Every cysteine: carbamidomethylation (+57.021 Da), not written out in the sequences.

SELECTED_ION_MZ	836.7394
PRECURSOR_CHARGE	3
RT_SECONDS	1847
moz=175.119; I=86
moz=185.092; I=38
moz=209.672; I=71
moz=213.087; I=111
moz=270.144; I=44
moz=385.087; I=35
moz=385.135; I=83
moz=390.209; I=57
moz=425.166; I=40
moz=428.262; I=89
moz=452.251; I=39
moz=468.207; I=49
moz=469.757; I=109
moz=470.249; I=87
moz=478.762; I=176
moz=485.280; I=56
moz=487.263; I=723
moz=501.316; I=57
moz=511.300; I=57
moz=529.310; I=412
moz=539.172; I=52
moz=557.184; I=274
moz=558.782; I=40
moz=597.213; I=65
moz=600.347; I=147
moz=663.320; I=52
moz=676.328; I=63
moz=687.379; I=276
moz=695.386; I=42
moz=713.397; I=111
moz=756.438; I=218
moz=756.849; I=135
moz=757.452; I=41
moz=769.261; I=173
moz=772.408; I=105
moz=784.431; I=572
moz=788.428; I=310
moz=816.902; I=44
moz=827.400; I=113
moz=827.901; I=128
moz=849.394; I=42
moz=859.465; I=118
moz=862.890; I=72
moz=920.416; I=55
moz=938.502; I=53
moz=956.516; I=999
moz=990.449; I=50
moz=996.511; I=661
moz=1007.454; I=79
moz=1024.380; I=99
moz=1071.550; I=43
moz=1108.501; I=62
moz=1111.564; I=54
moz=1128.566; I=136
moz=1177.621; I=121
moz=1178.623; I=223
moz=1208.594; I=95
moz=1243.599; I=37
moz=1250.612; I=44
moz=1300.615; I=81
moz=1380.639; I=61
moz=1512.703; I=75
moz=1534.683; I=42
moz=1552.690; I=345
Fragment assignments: 956.516 (y9) | 487.263 (y4) | 996.511 (b10) | 784.431 (b8) | 529.310 (b5) | 1552.690 (b16) | 788.428 (y7) | 687.379 (y6) | 557.184 (int(PDGDGD)) | 756.438 (a8) | 478.762 (y9(2+)) | 600.347 (y5) | 1128.566 (y11) | 756.849 (y15(2+)) | 859.465 (y8) | 713.397 (b7) | 213.087 (int(PD)) | 469.757 (y9-H2O(2+)) | 1208.594 (b12) | 428.262 (b4) | 470.249 (y9-NH3(2+)) | 175.119 (y1) | 385.135 (int(DPDG)) | 1300.615 (y13) | 1512.703 (y15) | 862.890 (y17(2+)) | 597.213 (int(PDPDGD)) | 1380.639 (b14) | 390.209 (y3) | 511.300 (b5-H2O) | 501.316 (a5) | 938.502 (y9-H2O) | 990.449 (y20(2+)) | 468.207 (int(PSAPD)) | 270.144 (int(PAT)) | 1071.550 (y10) | 1534.683 (b16-H2O) | 695.386 (b7-H2O) | 425.166 (int(PDPD)) | 185.092 (int(PS)) | 1243.599 (y12)
Call: RSALTPSAPDPDGDGDPATSLPSQR (0.99)
Mods: none
Chemical formula: C103H166N32O41
Precursor error: +3.0 ppm
Bonds covered: 17 of 24
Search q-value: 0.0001
Protein match: Rhoptry protein ROP13 (TGGT1_312270, A0A125YQ57)
Residues: 114-138
Organism: Toxoplasma gondii
Stretches of unproven order: R1-L4, P6-S7, P9-D10, P11-D12, S23-Q24

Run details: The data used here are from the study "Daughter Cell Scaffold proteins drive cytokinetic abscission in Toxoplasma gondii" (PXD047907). Source organism: Toxoplasma gondii GT1. Tachyzoite lysates immunoprecipitated with anti-HA (Protein A beads); inputs urea/trypsin digested, IPs digested with iST kit (Trypsin/LysC); nanoLC C18 90 min gradient on Q Exactive HF, DDA top20 HCD. Conditions of this sample: material: tachyzoites. Cleaved with trypsin.